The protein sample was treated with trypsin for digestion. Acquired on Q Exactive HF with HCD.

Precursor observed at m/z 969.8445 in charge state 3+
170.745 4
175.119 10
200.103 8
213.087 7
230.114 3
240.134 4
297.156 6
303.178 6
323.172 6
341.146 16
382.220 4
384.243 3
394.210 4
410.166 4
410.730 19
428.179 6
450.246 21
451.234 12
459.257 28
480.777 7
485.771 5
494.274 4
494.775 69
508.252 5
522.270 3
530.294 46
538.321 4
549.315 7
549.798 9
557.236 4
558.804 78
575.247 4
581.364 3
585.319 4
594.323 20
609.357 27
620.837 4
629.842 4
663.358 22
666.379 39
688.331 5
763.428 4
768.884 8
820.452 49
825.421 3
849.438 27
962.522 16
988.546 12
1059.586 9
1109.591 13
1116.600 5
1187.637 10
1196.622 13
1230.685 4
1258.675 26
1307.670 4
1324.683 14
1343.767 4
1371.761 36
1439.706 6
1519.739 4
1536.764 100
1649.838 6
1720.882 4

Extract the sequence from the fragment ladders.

The 3+ precursor at m/z 969.8445 corresponds to a neutral mass of 2906.512 Da.

The y series goes from the C-terminus, and its starting value is water plus a proton (19.018):
y1 175.119: +156.101 = R
y2 303.178: +128.059 = Q
y3 450.246: +147.068 = F
y4 549.315: +99.069 = V
y5 663.358: +114.043 = N
y6 849.438: +186.080 = W
y7 962.522: +113.084 = L/I
y8 1109.591: +147.069 = F
y9 1196.622: +87.031 = S
y10 1324.683: +128.061 = Q
y11 1439.706: +115.023 = D
y12 1536.764: +97.058 = P
y13 1649.838: +113.074 = L/I
y14 1720.882: +71.044 = A
Last y ion to MH+: 1186.64 = residues left unassigned

b ladder (N-terminus first), start = proton (1.007):
b2 384.243: +383.236 = a gap that could be G + P, after taking off the terminal +229.16
b4 538.321: +154.078 = a gap that could be G + P
b5 609.357: +71.036 = A
b6 666.379: +57.022 = G
b7 763.428: +97.049 = P
b8 820.452: +57.024 = G
b10 988.546: +168.094 = a gap that could be A + P
b11 1059.586: +71.040 = A
b12 1116.600: +57.014 = G
b13 1187.637: +71.037 = A
b14 1258.675: +71.038 = A
b15 1371.761: +113.086 = L/I

What the steps support is <383.236><154.078>AGPG<168.094>AGAALPDQSFLWNVFQR; they leave the rest open. L = Leu or Ile.

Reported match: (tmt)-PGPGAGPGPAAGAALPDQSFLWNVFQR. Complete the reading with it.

The gap of 383.236 is (tmt)-PG, calculated 383.237.
The gap of 154.078 is PG, calculated 154.074.
The gap of 168.094 is PA, calculated 168.090.
The peptide's calculated mass is 2906.503 Da.

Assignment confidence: 99%
Matched peaks:
mz,ion
175.119,y1
200.103,AAG internal
213.087,PD internal
240.134,PAA internal
297.156,GPAA internal
303.178,y2
323.172,PGPA internal
341.146,PDQ internal
384.243,b2
394.210,PGPAA internal
428.179,PDQS internal
450.246,y3
451.234,PGPAAG internal
538.321,b4
549.315,y4
575.247,PDQSF internal
581.364,a5
609.357,b5
663.358,y5
666.379,b6
688.331,PDQSFL internal
763.428,b7
768.884,y12^2
820.452,b8
825.421,y13^2
849.438,y6
962.522,y7
988.546,b10
1059.586,b11
1109.591,y8
1116.600,b12
1187.637,b13
1196.622,y9
1230.685,a14
1258.675,b14
1324.683,y10
1343.767,a15
1371.761,b15
1439.706,y11
1519.739,y12-NH3
1536.764,y12
1649.838,y13
1720.882,y14